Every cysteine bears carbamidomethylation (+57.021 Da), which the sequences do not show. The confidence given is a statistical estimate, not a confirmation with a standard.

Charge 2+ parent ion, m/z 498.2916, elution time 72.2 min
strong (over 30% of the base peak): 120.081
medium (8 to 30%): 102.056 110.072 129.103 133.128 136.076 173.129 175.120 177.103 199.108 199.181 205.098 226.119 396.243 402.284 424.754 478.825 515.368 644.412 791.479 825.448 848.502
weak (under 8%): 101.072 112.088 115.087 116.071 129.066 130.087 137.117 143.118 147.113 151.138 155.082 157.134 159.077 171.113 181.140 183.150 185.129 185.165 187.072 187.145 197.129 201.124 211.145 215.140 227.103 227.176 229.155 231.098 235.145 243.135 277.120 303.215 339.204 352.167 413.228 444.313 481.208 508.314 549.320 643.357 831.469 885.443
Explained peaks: [(175.12, "y1"), (303.22, "y2"), (402.28, "y3"), (515.37, "y4"), (644.41, "y5"), (791.48, "y6"), (396.24, "y6++"), (848.50, "y7"), (424.75, "y7++"), (205.10, "b2"), (352.17, "b3"), (481.21, "b4"), (831.47, "y7-NH3"), (177.10, "a2"), (215.14, "int(EL-CO)"), (243.14, "int(EL)"), (277.12, "int(FE)"), (102.06, "immonium E"), (112.09, "immonium R-NH3"), (120.08, "immonium F")]
Putative IDs:
* FGFELVKR | 0.99
Modified residues: none; Error: +8.7 ppm; Bond coverage: 7 of 7; Protein match: RRP12-like protein (RRP12, Q5JTH9); Residues: 1015-1022; Taxon: Homo sapiens; Order taken from the database: none

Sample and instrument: In terms of species, the sample is from Homo sapiens. The study follows nerve growth factor (NGF)-induced TrkA signaling over time in human neuroblastoma SH-SY5Y cells with tetracycline-inducible TrkA expression. Triple SILAC-labelled cells were stimulated with NGF for different times and analysed at the phosphoproteome, interactome and proteome level, in biological replicates. Each run mixes three time points, one per SILAC label. The sample: strain: SH-SY5Y; material: cells; genotype: tetracycline-inducible TrkA expression, induced; treatment: NGF, unstimulated control (SILAC mix); method: Q Exactive, triple SILAC labelling; extract: TrkA interactome pull-down; silac time points: 0, 5, 10 min. Digestion protease: trypsin. Note that fragmentation was by HCD.